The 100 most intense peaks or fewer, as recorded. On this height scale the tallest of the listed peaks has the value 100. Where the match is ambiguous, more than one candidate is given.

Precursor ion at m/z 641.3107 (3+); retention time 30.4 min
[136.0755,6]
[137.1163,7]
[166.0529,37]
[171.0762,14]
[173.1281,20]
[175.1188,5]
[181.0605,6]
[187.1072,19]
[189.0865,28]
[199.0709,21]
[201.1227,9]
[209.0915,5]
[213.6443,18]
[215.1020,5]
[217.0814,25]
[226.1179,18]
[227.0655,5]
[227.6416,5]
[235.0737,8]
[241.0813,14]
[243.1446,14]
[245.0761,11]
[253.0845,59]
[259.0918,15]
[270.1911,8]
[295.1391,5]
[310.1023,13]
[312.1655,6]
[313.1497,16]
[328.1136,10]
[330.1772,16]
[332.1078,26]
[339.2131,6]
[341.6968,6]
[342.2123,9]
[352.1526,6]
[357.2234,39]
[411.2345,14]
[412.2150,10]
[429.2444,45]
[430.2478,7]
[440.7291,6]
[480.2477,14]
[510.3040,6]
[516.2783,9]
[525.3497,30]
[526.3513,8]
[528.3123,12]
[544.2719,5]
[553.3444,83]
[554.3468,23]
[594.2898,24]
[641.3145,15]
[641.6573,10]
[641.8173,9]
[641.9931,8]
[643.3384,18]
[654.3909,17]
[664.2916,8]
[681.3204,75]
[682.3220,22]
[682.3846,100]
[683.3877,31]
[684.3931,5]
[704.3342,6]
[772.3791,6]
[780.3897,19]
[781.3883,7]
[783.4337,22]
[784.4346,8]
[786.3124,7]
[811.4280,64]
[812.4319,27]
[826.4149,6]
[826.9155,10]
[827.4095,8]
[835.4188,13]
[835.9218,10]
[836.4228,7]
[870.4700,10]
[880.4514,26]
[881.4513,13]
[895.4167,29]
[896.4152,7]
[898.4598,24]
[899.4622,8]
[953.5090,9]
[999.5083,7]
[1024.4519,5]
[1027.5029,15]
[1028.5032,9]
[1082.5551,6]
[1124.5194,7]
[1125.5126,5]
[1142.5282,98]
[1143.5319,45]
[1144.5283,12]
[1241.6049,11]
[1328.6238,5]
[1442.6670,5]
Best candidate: RISPVEESEDVSNKVSM(+15.99)
Chance of being right: 0.99
Modifications: oxidation on M17 | Chemical formula: C78H132N22O32S | Theoretical neutral mass: 1920.9099 Da | Mass error: +0.2 ppm | Share of listed intensity explained: 84% | Cleavages seen: 15 of 16 | Protein's organism: Homo sapiens | Order not fixed by the main ion series: R1-I2
Interpreted peaks:
166.0529: y1
173.1281: internal IS-CO
187.1072: internal VS
189.0865: y2-CH4SO
199.0709: internal ES-H2O
201.1227: internal IS
215.1020: internal DV
217.0814: internal ES
227.0655: internal ED-H2O
227.6416: b4++
235.0737: y2-H2O
241.0813: internal EE-H2O
243.1446: internal NK
245.0761: internal ED
253.0845: y2
259.0918: internal EE
270.1911: b2
312.1655: internal SNK-H2O
330.1772: internal SNK
332.1078: internal SED
339.2131: b3-H2O
341.6968: b6++
342.2123: internal NKV
352.1526: y3
357.2234: b3
429.2444: internal VSNK
430.2478: internal VSNK isotope
440.7291: b8-H2O++
480.2477: y4
525.3497: a5
526.3513: a5 isotope
553.3444: b5
554.3468: b5 isotope
594.2898: y5
654.3909: a6
664.2916: y6-NH3
681.3204: y6
682.3220: y6 isotope
682.3846: b6
683.3877: b6 isotope
684.3931: b6 2nd isotope
780.3897: y7
781.3883: y7 isotope
783.4337: a7
784.4346: a7 isotope
811.4280: b7
812.4319: b7 isotope
826.4149: b15-H2O++
826.9155: b15-NH3++
827.4095: b15-NH3++ isotope
835.4188: b15++
835.9218: b15++ isotope
836.4228: b15++ 2nd isotope
870.4700: a8
880.4514: b8-H2O
881.4513: b8-H2O isotope
895.4167: y8
896.4152: y8 isotope
898.4598: b8
899.4622: b8 isotope
999.5083: a9
1024.4519: y9
1027.5029: b9
1028.5032: b9 isotope
1124.5194: b10-H2O
1142.5282: b10
1143.5319: b10 isotope
1144.5283: b10 2nd isotope
1241.6049: b11
1328.6238: b12
1442.6670: b13

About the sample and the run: The biological source of the sample is Homo sapiens. The study asks how the phosphatase POPX2 influences later stages of cancer metastasis, possibly through angiogenesis. The secretome of POPX2-knockdown and control MDA-MB-231 breast cancer cells was compared by SILAC quantitative proteomics, with three sample sets each split into fractions. Sample conditions: strain: MDA-MB-231; material: conditioned medium (secretome); method: SILAC, Q Exactive. Fragmentation mode: HCD.